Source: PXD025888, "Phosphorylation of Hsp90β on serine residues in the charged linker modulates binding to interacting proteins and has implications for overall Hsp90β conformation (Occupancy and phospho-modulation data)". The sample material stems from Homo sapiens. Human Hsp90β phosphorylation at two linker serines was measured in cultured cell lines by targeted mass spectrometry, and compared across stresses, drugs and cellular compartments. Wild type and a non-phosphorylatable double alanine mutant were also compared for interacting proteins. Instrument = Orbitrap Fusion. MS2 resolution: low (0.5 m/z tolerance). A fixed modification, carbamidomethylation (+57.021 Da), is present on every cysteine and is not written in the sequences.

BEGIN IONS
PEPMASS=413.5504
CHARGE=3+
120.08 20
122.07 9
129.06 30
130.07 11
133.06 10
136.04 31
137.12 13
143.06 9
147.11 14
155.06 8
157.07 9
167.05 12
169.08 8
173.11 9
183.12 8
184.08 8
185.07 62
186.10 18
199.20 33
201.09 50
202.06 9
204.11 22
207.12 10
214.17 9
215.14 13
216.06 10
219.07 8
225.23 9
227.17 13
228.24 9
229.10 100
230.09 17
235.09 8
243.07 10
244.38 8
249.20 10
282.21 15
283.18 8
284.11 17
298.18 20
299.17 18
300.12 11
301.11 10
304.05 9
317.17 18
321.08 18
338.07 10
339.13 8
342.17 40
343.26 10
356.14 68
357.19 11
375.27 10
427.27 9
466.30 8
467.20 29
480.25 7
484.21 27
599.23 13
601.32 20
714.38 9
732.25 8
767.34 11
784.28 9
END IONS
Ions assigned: 229.10 is b(2) | 356.14 is y(3) | 185.07 is y(1) | 201.09 is a(2) | 342.17 is b(3) | 467.20 is y(4)-NH3 | 484.21 is y(4) | 299.17 is y(2) | 599.23 is y(5) | 167.05 is y(1)-H2O | 784.28 is y(7) | 427.27 is a(4) | 466.30 is y(4)-H2O
Proposed sequence: VEIIANDQGNR[+10.0083] (confidence 0.75) / VEILANDQGNR[+10.0083] (confidence 0.25)